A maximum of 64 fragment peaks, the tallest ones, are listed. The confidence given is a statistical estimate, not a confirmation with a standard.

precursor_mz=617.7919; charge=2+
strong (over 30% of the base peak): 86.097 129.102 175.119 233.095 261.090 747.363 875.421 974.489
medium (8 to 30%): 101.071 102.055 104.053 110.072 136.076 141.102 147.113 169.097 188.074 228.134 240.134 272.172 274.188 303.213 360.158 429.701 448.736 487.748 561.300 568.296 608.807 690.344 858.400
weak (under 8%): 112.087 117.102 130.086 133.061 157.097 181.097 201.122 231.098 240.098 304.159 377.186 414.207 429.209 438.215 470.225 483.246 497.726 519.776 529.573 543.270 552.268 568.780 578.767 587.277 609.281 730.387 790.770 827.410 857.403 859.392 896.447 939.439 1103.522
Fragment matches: imm(Q) = 101.071 | imm(E) = 102.055 | imm(M) = 104.053 | imm(R-NH3) = 112.087 | y1 = 175.119 | int VQ = 228.134 | a2 = 233.095 | b2 = 261.090 | y2 = 303.213 | b3 = 360.158 | y7-H2O++ = 429.209 | y7-NH3++ = 429.701 | y7++ = 438.215 | y8++ = 487.748 | y9++ = 552.268 | y4 = 561.300 | prec-NH3++ = 609.281 | y5 = 690.344 | y6 = 747.363 | y7-H2O = 857.403 | y7-NH3 = 858.400 | y7 = 875.421 | y8 = 974.489 | y9 = 1103.522
What it could be:
1) MEVQGEEEKR (prob. 0.99)
Calculated monoisotopic mass: 1233.5660 Da; Mass error: +2.7 ppm; Bonds covered: 8 of 9; Organism: Homo sapiens; Order not fixed by the main ion series: none

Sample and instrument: The material is from Homo sapiens. Sample details: strain: OVISE; material: cultured cells; genotype: ARID1A mutant with tet-inducible wild-type ARID1A; treatment: doxycycline (ARID1A induction); dose: 1 µg/ml; time: 96 h; medium: RPMI 1640 with 10% fetal calf serum. The digesting enzyme was trypsin. MS2 fragmentation method: HCD.